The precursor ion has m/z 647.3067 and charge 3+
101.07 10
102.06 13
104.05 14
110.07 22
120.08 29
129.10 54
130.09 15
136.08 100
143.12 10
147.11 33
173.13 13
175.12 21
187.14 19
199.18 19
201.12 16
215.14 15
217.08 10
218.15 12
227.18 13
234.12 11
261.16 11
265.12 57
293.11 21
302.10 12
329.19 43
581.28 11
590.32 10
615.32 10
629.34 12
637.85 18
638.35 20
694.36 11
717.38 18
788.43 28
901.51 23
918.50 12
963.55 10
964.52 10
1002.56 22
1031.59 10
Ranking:
1. YEGDEVNMTLAK(gg)QEAK (fairly confident)
PTMs: a diglycine remnant of ubiquitin on K12
Calculated mass: 1938.8993 Da
Residues the ladder does not order: Y1-E2, G3-M8, A11-E14
Peaks accounted for:
101.07 Q immonium
102.06 E immonium
104.05 M immonium
129.10 y1-H2O
130.09 y1-NH3
136.08 Y immonium
147.11 y1
187.14 internal-TL-CO
201.12 y2-NH3
215.14 internal-TL
218.15 y2
265.12 a2
293.11 b2
302.10 internal-EGD
615.32 y10-H2O 2+
788.43 y6
901.51 y7
1002.56 y8

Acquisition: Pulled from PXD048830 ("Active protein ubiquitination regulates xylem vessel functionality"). Source species: Arabidopsis thaliana. Experimental condition: material: seedling; treatment: dexamethasone (DEX); dose: 10 uM; time: 6 h; medium: Murashige and Skoog medium; extract: ubiquitin remnant (K-ε-GG) peptide immunoprecipitation. For digestion, trypsin was used. Which instrument and fragmentation? Q Exactive Plus and HCD.